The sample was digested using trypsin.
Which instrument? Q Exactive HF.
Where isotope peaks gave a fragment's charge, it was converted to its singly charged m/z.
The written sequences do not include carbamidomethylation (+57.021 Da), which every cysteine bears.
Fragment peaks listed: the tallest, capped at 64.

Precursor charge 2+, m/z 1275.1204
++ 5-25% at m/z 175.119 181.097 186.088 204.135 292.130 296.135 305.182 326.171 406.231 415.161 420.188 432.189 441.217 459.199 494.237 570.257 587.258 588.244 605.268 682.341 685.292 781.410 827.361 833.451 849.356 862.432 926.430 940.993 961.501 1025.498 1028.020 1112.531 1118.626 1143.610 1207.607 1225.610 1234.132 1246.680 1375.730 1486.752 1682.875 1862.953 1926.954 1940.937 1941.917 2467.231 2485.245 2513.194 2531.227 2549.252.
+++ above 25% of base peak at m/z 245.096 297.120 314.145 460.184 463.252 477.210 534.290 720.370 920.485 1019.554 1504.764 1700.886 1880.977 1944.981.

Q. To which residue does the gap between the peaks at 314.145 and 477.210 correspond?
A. Taking the difference yields 163.065, in agreement with tyrosine (Y), residue mass 163.063.

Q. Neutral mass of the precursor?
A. The m/z less the proton mass (1.00728), all multiplied by 2, is 2548.226 Da.

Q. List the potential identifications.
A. QGQYQPM(ox)PVEEQVVSIWAGTTGK (confident, 99%)

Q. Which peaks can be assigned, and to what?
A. 186.088 -> b2 | 204.135 -> y2 | 245.096 -> int(PM(ox)) | 292.130 -> int(QY) | 296.135 -> b3-H2O | 297.120 -> b3-NH3 | 305.182 -> y3 | 314.145 -> b3 | 326.171 -> int(PVE) | 406.231 -> y4 | 420.188 -> int(QYQ) | 441.217 -> int(PM(ox)PV) | 459.199 -> b4-H2O | 460.184 -> b4-NH3 | 463.252 -> y5 | 477.210 -> b4 | 534.290 -> y6 | 570.257 -> int(PM(ox)PVE) | 587.258 -> b5-H2O | 588.244 -> b5-NH3 | 605.268 -> b5 | 682.341 -> int(PVEEQV) | 685.292 -> b6-NH3 | 720.370 -> y7 | 833.451 -> y8 | 849.356 -> b7 | 920.485 -> y9 | 1019.554 -> y10 | 1028.020 -> y19-H2O++ | 1118.626 -> y11 | 1246.680 -> y12 | 1375.730 -> y13 | 1486.752 -> y14-H2O | 1504.764 -> y14 | 1682.875 -> y16-H2O | 1700.886 -> y16 | 1880.977 -> y18-CH4SO | 1926.954 -> y18-H2O | 1944.981 -> y18 | 2549.252 -> precursor

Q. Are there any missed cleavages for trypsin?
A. No, none.

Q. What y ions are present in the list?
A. y2, y3, y4, y5, y6, y7, y8, y9, y10, y11, y12, y13, y14, y16 and y18.

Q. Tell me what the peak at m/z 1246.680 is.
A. Identity of m/z 1246.680: y12 - the last 12 residues (QVVSIWAGTTGK), charge 1+.

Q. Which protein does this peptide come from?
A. ATP synthase subunit alpha (atpA, A0ABY3Z0A8), residues 434 to 456.